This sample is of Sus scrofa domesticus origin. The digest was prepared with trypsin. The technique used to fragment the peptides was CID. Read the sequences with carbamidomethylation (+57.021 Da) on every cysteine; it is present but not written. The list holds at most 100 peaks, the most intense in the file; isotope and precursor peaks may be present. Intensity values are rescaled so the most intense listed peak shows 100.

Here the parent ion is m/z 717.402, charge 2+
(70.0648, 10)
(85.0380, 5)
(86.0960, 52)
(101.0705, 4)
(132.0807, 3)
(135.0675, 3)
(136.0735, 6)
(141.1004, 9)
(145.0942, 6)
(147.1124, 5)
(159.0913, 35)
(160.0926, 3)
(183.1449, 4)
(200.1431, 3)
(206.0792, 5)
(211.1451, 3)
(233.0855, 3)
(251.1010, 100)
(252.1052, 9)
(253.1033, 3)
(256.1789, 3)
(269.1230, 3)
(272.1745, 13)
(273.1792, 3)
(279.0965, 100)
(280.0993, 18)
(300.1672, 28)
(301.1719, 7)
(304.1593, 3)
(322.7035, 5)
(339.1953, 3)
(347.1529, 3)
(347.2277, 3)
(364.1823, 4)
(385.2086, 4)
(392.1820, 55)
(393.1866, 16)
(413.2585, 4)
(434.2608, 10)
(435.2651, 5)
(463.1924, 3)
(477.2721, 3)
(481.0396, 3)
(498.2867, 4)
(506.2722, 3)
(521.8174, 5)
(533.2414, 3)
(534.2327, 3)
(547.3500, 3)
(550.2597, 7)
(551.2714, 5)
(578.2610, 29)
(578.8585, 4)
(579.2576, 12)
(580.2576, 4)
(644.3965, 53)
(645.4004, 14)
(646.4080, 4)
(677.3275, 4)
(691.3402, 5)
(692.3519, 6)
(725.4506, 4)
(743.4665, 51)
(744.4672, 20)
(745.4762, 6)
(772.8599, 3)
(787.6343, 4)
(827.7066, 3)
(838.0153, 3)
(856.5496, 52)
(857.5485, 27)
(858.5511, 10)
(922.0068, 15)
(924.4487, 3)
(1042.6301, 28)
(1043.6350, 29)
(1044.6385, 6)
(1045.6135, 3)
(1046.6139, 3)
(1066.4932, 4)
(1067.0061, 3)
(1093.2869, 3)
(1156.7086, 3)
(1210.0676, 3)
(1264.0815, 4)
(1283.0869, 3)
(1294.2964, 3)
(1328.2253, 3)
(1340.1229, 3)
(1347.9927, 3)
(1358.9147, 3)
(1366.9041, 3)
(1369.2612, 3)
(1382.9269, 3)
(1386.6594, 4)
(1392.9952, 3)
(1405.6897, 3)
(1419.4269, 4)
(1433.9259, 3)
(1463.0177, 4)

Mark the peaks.
147.1124 [y1], 347.2277 [y3], 434.2608 [y4], 547.3500 [y5], 644.3965 [y6], 322.7035 [y6++], 743.4665 [y7], 856.5496 [y8], 1042.6301 [y9], 521.8174 [y9++], 279.0965 [b2], 392.1820 [b3], 578.2610 [b4], 691.3402 [b5], 725.4506 [y7-H2O], 251.1010 [a2], 364.1823 [a3], 211.1451 [internal PI], 385.2086 [internal PISS], 70.0648 [imm P], 86.0960 [imm L/I], 136.0735 [imm Y], 159.0913 [imm W], 160.0926 [imm W isotope], 252.1052 [a2 isotope], 280.0993 [b2 isotope], 393.1866 [b3 isotope], 435.2651 [y4 isotope], 645.4004 [y6 isotope], 646.4080 [y6 2nd isotope], 744.4672 [y7 isotope], 745.4762 [y7 2nd isotope], 857.5485 [y8 isotope], 858.5511 [y8 2nd isotope], 1043.6350 [y9 isotope], 1044.6385 [y9 2nd isotope]

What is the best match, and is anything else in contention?
DYLWIVPISSIK - 0.99

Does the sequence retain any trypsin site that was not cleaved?
None.